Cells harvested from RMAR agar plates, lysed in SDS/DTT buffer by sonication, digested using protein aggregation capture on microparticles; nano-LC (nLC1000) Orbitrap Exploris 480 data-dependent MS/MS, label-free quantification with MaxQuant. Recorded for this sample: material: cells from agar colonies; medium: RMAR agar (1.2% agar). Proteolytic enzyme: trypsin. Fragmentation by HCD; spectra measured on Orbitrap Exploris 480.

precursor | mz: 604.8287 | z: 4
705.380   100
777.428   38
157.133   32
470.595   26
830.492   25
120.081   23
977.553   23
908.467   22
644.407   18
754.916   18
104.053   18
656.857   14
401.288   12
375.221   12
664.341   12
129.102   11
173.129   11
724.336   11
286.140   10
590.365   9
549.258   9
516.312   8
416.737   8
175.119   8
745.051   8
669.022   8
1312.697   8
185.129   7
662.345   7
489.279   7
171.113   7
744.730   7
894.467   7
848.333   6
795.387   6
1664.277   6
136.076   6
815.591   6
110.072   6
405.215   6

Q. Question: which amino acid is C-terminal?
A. Arginine, i.e. R.

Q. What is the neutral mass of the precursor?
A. Taking the proton mass 1.00728 off the m/z and then multiplying by 4 gives 2415.286 Da.

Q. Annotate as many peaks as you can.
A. {"104.053": "imm M", "110.072": "imm H", "120.081": "imm F", "157.133": "a2+", "175.119": "y1+", "185.129": "b2+", "286.140": "int. PTS", "401.288": "y3+", "470.595": "y11+++", "489.279": "y7++", "516.312": "y4+", "644.407": "y5+", "656.857": "y10++", "664.341": "b6+", "705.380": "y11++", "744.730": "y18+++", "754.916": "y12++", "777.428": "b7+", "830.492": "y6+", "908.467": "b8+", "977.553": "y7+", "1312.697": "y10+"}

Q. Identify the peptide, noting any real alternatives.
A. AILDHNLMVPTSFFWKDLLR - 99%